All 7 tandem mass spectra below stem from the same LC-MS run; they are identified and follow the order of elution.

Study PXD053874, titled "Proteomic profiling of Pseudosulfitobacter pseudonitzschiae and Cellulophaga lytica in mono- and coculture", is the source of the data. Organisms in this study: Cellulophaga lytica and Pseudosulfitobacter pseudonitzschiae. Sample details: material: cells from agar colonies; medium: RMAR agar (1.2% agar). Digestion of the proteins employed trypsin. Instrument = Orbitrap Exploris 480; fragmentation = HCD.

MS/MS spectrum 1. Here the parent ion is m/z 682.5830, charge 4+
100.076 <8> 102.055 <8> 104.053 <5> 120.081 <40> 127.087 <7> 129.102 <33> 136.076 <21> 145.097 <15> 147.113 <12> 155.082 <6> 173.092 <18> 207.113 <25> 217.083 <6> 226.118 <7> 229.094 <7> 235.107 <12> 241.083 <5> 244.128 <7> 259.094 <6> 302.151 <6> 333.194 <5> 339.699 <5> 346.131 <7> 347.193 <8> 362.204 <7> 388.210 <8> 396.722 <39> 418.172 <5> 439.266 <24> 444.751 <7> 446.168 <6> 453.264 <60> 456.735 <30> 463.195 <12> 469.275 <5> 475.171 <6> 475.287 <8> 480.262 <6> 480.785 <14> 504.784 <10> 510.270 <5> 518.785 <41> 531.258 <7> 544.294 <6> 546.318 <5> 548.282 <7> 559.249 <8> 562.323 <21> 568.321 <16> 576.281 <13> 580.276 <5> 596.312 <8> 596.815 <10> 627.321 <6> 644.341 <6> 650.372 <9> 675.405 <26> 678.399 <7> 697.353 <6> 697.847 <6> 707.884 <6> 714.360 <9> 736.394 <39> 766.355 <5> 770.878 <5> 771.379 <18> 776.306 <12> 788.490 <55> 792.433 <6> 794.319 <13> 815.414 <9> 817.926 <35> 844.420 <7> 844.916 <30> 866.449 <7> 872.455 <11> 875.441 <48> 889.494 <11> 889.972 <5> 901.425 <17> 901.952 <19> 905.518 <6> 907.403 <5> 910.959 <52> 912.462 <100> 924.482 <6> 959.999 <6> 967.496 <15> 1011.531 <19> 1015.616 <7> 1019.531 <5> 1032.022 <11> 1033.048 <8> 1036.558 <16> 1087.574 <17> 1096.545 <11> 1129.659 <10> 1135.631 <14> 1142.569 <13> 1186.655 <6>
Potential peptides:
1) ATFSEEELADYGDLVSKYYAKAEK (99%)
Molecular formula: C123H183N27O43
Cleavages seen: 16 of 23
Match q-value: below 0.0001
Assigned peaks: {"102.055": "immonium E", "120.081": "immonium F", "129.102": "y1-H2O+", "136.076": "immonium Y", "145.097": "a2+", "147.113": "y1+", "155.082": "b2-H2O+", "173.092": "b2+", "302.151": "b3-H2O+", "347.193": "y3+", "475.171": "int(SEEE)", "475.287": "y4+", "544.294": "y9++", "650.372": "y11++", "707.884": "y12++", "736.394": "y13++", "776.306": "b7-H2O+", "794.319": "b7+", "817.926": "y14++", "872.455": "y7+", "875.441": "y15++", "901.952": "y16-H2O++", "907.403": "b8+", "910.959": "y16++", "967.496": "y17++", "1032.022": "y18++", "1087.574": "y9+", "1096.545": "y19++", "1186.655": "y10+"}
Likely also present: KAILDHNLMVPTSFFWK, 3+, precursor 683.04. Ions: y2+ 333.194, y3+ 480.262, b6+ 678.399, y5+ 714.360, b7+ 792.433, y6+ 815.414, b8+ 905.518, y7+ 912.462, y8+ 1011.531, b9+ 1036.558, b10+ 1135.631, y9+ 1142.569

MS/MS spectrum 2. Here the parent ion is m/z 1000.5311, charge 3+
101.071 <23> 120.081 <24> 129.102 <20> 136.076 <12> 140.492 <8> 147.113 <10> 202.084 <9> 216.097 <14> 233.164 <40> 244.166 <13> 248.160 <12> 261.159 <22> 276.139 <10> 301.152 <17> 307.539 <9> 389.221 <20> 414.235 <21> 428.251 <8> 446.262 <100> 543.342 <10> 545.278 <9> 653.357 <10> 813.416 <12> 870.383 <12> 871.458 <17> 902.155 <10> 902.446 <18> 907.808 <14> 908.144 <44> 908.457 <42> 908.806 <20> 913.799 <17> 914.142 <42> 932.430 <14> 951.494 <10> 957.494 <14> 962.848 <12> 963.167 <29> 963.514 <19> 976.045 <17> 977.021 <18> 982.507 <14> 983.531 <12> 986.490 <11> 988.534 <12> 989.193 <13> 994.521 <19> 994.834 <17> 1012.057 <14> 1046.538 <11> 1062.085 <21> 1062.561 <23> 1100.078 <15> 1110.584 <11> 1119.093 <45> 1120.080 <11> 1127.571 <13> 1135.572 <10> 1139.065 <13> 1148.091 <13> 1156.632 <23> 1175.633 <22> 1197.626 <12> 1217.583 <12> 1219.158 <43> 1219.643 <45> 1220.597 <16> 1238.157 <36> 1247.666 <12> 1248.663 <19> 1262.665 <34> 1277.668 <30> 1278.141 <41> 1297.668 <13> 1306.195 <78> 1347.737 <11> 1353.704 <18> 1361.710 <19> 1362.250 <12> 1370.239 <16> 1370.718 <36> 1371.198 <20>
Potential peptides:
1) LFQSSSINTAHLLLC[+71.0371]ILRNENDPTTK (90%)
Assigned peaks: {"101.071": "immonium Q", "120.081": "immonium F", "129.102": "y1-H2O+", "147.113": "y1+", "233.164": "a2+", "248.160": "y2+", "261.159": "b2+", "389.221": "b3+", "428.251": "y4-H2O+", "446.262": "y4+", "545.278": "b5-H2O+", "963.514": "b17++", "976.045": "y16++", "994.521": "p-H2O+++", "994.834": "p-NH3+++", "1062.085": "y18++", "1110.584": "y19-NH3++", "1119.093": "y19++", "1175.633": "y20++", "1219.158": "y21++", "1262.665": "y22++", "1277.668": "b22++", "1297.668": "y23-NH3++", "1306.195": "y23++", "1361.710": "y24-NH3++"}

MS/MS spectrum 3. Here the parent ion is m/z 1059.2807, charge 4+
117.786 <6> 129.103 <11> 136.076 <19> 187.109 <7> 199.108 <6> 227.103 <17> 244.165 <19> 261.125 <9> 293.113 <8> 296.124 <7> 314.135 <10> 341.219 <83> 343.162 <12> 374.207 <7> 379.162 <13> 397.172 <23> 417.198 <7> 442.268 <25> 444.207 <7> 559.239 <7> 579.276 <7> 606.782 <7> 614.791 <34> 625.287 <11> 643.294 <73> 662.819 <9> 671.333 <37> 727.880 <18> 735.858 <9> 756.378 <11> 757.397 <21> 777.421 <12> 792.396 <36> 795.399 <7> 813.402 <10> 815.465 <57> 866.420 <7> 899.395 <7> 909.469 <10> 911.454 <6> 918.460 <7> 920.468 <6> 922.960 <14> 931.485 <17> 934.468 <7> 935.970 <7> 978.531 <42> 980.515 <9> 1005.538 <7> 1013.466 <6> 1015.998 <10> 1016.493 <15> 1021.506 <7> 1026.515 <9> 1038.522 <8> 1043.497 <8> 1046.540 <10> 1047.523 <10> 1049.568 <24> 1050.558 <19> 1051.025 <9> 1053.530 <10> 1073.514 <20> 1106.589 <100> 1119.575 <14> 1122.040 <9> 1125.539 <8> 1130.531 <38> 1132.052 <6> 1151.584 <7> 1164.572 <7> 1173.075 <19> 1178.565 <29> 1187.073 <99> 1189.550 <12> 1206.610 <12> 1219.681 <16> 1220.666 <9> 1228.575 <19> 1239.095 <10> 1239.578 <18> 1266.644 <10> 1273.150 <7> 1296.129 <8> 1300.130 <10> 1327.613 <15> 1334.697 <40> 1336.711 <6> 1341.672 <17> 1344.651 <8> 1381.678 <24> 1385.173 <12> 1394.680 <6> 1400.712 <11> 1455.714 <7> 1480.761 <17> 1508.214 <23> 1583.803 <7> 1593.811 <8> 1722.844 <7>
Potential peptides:
1) DVQTDKPDNTNVKEFLWDNIPESTLDIGAYPYITPPK (99%)
Molecular formula: C192H289N45O63
Cleavages seen: 22 of 36
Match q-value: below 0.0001
Assigned peaks: {"129.103": "y1-H2O+", "136.076": "immonium Y", "187.109": "a2+", "199.108": "int(TP)", "227.103": "int(PE)", "244.165": "y2+", "261.125": "int(YP)", "296.124": "int(PES-H2O)", "314.135": "int(PES)", "341.219": "y3+", "343.162": "b3+", "374.207": "int(PYI)", "417.198": "int(STLD)", "442.268": "y4+", "444.207": "b4+", "559.239": "b5+", "643.294": "int(PESTLD)", "815.465": "y7+", "866.420": "b15++", "922.960": "b16++", "931.485": "y17++", "978.531": "y8+", "1013.466": "b9+", "1015.998": "b17++", "1016.493": "b17++ iso1", "1043.497": "b27+++", "1049.568": "y9+", "1073.514": "b18++", "1106.589": "y10+", "1130.531": "b19++", "1178.565": "b20-NH3++", "1187.073": "b20++", "1219.681": "y11+", "1300.130": "b22++", "1327.613": "b12+", "1334.697": "y12+", "1381.678": "y24-NH3++", "1385.173": "b24-H2O++", "1455.714": "b13+", "1508.214": "b26++"}

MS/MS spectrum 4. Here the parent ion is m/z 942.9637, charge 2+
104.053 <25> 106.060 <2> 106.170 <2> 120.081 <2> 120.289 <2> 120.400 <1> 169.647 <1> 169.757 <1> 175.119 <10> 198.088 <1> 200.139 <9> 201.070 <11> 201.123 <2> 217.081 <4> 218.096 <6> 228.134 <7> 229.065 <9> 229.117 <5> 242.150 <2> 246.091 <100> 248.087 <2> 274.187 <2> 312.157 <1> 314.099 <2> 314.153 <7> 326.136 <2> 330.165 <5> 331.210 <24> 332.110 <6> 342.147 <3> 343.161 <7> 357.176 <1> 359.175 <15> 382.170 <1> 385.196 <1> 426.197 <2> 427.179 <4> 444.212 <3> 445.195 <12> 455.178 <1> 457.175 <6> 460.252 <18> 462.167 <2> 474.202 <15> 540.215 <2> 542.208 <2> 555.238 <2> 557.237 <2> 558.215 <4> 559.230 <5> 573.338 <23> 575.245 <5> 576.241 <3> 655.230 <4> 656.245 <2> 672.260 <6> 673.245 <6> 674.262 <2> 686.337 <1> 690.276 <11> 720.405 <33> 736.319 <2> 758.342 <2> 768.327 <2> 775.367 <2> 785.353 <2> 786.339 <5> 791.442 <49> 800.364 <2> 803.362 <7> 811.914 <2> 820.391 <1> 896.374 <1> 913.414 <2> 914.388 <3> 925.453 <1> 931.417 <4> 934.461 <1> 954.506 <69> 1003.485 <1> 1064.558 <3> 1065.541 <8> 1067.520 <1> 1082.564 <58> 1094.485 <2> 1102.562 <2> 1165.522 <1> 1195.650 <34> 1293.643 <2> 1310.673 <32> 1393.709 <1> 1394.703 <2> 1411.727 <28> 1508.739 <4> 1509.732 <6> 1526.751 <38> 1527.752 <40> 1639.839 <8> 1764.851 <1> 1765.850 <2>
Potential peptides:
1) MNIDTDLQYAFLEGVR (99%)
Molecular formula: C83H129N21O27S
Cleavages seen: 14 of 15
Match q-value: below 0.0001
Assigned peaks: {"104.053": "immonium M", "120.081": "immonium F", "175.119": "y1+", "200.139": "int(NI-CO)", "201.123": "int(ID-CO)", "217.081": "int(DT)", "218.096": "a2+", "228.134": "int(NI)", "229.065": "b2-NH3+", "229.117": "int(ID)", "242.150": "int(LQ)", "246.091": "b2+", "274.187": "y2+", "312.157": "int(IDT-H2O)", "314.099": "int(DTD-H2O)", "330.165": "int(IDT)", "331.210": "y3+", "332.110": "int(DTD)", "342.147": "b3-NH3+", "343.161": "int(NID)", "357.176": "int(DLQ)", "359.175": "b3+", "444.212": "int(NIDT)", "445.195": "int(IDTD)", "457.175": "b4-NH3+", "460.252": "y4+", "474.202": "b4+", "557.237": "b5-H2O+", "573.338": "y5+", "575.245": "b5+", "672.260": "b6-H2O+", "673.245": "b6-NH3+", "690.276": "b6+", "720.405": "y6+", "775.367": "a7+", "785.353": "b7-H2O+", "786.339": "b7-NH3+", "791.442": "y7+", "803.362": "b7+", "811.914": "y14-NH3++", "913.414": "b8-H2O+", "914.388": "b8-NH3+", "931.417": "b8+", "954.506": "y8+", "1064.558": "y9-H2O+", "1065.541": "y9-NH3+", "1082.564": "y9+", "1094.485": "b9+", "1165.522": "b10+", "1195.650": "y10+", "1293.643": "y11-NH3+", "1310.673": "y11+", "1393.709": "y12-H2O+", "1394.703": "y12-NH3+", "1411.727": "y12+", "1508.739": "y13-H2O+", "1509.732": "y13-NH3+", "1526.751": "y13+", "1527.752": "y13+ iso1", "1639.839": "y14+"}

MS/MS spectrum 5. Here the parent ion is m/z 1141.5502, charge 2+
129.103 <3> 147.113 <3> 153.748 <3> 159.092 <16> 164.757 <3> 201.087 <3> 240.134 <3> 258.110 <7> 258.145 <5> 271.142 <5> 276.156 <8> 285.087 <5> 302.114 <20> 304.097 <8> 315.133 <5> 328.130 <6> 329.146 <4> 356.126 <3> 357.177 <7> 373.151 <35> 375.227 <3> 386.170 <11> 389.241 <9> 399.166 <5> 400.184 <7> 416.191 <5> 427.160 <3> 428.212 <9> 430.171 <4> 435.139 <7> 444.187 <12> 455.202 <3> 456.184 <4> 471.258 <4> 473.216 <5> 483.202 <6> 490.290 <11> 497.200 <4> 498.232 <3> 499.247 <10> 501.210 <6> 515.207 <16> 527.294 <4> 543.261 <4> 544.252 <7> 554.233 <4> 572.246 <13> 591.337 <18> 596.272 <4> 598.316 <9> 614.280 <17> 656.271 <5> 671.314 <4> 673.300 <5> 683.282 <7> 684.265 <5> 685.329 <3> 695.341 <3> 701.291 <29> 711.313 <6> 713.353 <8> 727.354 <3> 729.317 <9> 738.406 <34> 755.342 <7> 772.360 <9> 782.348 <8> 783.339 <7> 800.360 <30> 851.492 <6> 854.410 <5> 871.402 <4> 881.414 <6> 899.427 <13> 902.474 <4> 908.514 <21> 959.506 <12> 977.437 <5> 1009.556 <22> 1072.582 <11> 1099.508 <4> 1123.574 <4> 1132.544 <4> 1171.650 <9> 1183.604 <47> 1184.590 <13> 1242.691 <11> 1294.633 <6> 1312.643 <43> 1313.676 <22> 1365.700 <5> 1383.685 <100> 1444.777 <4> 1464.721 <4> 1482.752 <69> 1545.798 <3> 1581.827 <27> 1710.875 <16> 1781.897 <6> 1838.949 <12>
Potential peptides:
1) WDAAGAEVVAEC[+71.0371]TGIFTTLEK (90%)
Assigned peaks: {"129.103": "y1-H2O+", "147.113": "y1+", "159.092": "immonium W", "201.087": "int(AE)", "258.110": "int(DAA)", "258.145": "y2-H2O+", "271.142": "int(AAGA)", "276.156": "y2+", "302.114": "b2+", "304.097": "int(EC[+71.0371])", "315.133": "int(DAAG)", "329.146": "int(AGAE)", "357.177": "int(GAEV)", "373.151": "b3+", "389.241": "y3+", "416.191": "a4+", "444.187": "b4+", "473.216": "a5+", "483.202": "b5-H2O+", "490.290": "y4+", "501.210": "b5+", "544.252": "a6+", "554.233": "b6-H2O+", "572.246": "b6+", "591.337": "y5+", "683.282": "b7-H2O+", "701.291": "b7+", "738.406": "y6+", "772.360": "a8+", "782.348": "b8-H2O+", "800.360": "b8+", "851.492": "y7+", "881.414": "b9-H2O+", "899.427": "b9+", "908.514": "y8+", "1009.556": "y9+", "1099.508": "b11+", "1132.544": "p-H2O++", "1183.604": "y10+", "1294.633": "y11-H2O+", "1312.643": "y11+", "1383.685": "y12+", "1482.752": "y13+", "1581.827": "y14+", "1710.875": "y15+", "1781.897": "y16+"}

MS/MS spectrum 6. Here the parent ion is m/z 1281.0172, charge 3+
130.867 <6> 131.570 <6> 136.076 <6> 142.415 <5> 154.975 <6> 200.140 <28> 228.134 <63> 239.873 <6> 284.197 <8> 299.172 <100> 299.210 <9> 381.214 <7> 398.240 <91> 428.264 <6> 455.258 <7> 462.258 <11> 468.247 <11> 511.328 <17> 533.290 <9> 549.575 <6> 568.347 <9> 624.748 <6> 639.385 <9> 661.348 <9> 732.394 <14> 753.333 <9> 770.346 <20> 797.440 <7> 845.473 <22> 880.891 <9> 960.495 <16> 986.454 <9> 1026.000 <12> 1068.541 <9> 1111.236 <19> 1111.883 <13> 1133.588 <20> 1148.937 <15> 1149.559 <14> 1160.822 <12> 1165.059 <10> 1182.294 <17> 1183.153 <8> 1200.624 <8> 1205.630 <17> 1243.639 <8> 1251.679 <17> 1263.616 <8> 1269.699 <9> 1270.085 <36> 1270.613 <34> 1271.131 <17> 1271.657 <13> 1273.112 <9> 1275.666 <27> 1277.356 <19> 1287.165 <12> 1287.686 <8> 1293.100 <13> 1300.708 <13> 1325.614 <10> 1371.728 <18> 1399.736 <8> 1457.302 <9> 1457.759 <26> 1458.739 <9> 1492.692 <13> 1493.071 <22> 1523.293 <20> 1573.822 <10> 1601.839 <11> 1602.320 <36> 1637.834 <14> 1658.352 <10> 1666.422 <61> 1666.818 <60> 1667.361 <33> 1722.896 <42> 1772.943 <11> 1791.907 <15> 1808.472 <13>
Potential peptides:
1) NIAVIGAGTMGNGIAHVFAQNNYKVNLIDIAQASLDK (90%)
Molecular formula: C169H274N48O52S
Cleavages seen: 15 of 36
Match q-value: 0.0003
Assigned peaks: {"136.076": "immonium Y", "200.140": "a2+", "228.134": "b2+", "284.197": "int(IAV)", "299.172": "b3+", "381.214": "b4-NH3+", "398.240": "b4+", "462.258": "y4+", "511.328": "b5+", "533.290": "y5+", "568.347": "b6+", "639.385": "b7+", "661.348": "y6+", "732.394": "y7+", "797.440": "b9+", "845.473": "y8+", "960.495": "y9+", "1271.131": "b25++", "1300.708": "y12+", "1371.728": "y25++", "1601.839": "y30++"}

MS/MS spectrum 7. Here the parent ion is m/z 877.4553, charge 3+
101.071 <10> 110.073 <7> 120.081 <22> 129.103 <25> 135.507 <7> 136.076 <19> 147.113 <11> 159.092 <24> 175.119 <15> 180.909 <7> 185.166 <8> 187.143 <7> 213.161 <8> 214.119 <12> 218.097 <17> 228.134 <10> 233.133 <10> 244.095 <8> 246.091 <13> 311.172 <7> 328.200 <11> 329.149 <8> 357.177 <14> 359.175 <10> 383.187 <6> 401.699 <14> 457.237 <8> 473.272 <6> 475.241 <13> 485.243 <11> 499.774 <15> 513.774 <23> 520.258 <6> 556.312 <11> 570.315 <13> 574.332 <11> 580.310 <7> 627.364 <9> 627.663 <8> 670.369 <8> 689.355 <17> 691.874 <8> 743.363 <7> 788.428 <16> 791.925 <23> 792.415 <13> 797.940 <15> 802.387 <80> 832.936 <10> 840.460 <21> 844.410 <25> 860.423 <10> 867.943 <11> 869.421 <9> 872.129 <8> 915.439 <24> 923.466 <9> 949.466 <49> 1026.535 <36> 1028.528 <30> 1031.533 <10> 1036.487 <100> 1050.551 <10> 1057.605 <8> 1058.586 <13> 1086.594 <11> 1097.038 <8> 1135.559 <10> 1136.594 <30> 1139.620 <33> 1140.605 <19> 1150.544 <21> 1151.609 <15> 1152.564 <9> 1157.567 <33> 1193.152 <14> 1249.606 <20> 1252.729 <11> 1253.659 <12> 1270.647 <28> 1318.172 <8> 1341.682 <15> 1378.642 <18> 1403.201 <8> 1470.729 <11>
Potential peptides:
1) KAQPSLTNWIIENVSFPNAMVDR (99%)
Molecular formula: C117H184N32O35S
Cleavages seen: 12 of 22
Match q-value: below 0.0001
Assigned peaks: {"101.071": "immonium Q", "120.081": "immonium F", "159.092": "immonium W", "175.119": "y1+", "214.119": "int(NV)", "244.095": "int(EN)", "311.172": "b3-NH3+", "328.200": "b3+", "357.177": "int(IEN)", "359.175": "int(FPN)", "401.699": "y7++", "475.241": "y8++", "513.774": "b9++", "520.258": "y4+", "570.315": "b10++", "797.940": "b14++", "802.387": "y7+", "832.936": "b15-NH3++", "840.460": "b8+", "949.466": "y8+", "1026.535": "b9+", "1036.487": "y9+", "1135.559": "y10+", "1139.620": "b10+", "1249.606": "y11+", "1252.729": "b11+", "1378.642": "y12+"}